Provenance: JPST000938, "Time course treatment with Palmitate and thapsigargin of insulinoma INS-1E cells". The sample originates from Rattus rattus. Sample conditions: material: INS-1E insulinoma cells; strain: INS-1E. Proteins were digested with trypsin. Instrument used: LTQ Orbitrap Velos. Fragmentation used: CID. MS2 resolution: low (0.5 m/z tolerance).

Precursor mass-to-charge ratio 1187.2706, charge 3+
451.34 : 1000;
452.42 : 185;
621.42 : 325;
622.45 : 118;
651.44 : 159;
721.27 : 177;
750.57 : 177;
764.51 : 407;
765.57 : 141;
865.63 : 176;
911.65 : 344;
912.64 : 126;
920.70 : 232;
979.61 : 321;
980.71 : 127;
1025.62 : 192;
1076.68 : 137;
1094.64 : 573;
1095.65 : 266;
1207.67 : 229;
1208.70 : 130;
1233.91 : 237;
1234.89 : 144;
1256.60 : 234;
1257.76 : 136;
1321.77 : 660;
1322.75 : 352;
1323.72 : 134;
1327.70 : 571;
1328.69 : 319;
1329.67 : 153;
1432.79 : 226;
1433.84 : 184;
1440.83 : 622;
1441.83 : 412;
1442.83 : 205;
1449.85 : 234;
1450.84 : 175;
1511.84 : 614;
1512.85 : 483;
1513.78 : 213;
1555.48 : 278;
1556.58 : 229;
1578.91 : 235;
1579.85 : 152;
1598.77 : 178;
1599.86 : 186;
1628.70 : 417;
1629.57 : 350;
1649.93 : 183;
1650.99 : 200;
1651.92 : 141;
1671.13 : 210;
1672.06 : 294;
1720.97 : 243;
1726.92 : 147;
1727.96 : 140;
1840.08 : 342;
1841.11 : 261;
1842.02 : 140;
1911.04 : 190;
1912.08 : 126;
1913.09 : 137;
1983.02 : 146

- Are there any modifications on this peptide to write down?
  Yes, as follows: an iTRAQ 8-plex tag on the N-terminus, carbamidomethylation on C2, carbamidomethylation on C7 and an iTRAQ 8-plex tag on K27.

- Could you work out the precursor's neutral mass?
  Result 3558.790 Da; calc: (m/z − 1.00728) × 3.

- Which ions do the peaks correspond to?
  451.34: y(1)
621.42: y(3)
750.57: y(4)
865.63: y(5)
979.61: y(6)
1094.64: y(7)
1207.67: y(8)
1321.77: y(9)
1449.85: y(10)
1578.91: y(11)
1649.93: y(12)
1720.97: y(13)
651.44: b(3)
764.51: b(4)
1025.62: b(6)
1256.60: b(8)
1327.70: b(9)
1440.83: b(10)
1511.84: b(11)
1598.77: b(12)
1726.92: b(13)
1840.08: b(14)
920.70: b(14)++
1911.04: b(15)
1233.91: b(20)++
1555.48: b(26)++
1076.68: y(7)-H2O
1432.79: y(10)-NH3
911.65: b(5) or b(14)-H2O++
452.42: y(1) isotope
622.45: y(3) isotope
765.57: b(4) isotope
980.71: y(6) isotope
1095.65: y(7) isotope
1208.70: y(8) isotope
1257.76: b(8) isotope
1322.75: y(9) isotope
1328.69: b(9) isotope
1433.84: y(10)-NH3 isotope
1441.83: b(10) isotope
1450.84: y(10) isotope
1512.85: b(11) isotope
1579.85: y(11) isotope
1599.86: b(12) isotope
1650.99: y(12) isotope
1727.96: b(13) isotope
1841.11: b(14) isotope
1912.08: b(15) isotope

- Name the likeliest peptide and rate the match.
  1) [+304.2054]-SC[+57.0215]VLFNC[+57.0215]AALASQIAAEQNLDNDEGLK[+304.2054] | confident